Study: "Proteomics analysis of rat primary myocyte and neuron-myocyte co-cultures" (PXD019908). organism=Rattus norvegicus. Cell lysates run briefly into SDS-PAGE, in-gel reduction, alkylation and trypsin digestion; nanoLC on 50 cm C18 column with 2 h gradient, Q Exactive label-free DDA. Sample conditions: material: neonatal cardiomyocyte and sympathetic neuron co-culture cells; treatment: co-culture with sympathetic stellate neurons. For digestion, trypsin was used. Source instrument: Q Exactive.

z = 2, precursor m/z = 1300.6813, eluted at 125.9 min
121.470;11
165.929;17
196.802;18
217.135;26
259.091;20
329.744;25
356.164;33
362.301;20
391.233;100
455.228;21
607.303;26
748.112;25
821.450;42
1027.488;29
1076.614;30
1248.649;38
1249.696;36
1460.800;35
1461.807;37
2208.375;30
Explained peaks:
391.23 y3
821.45 y7
1248.65 y12
1461.81 y14 isotope
1460.80 y14
356.16 b3
1076.61 y10
1027.49 b9
607.30 y5
455.23 b4
259.09 int EE
Putative IDs:
#1 C[Pyro-carbamidomethyl]IVVEEGKEILVGDVGVTITDPFK	40%
#2 anything else	60%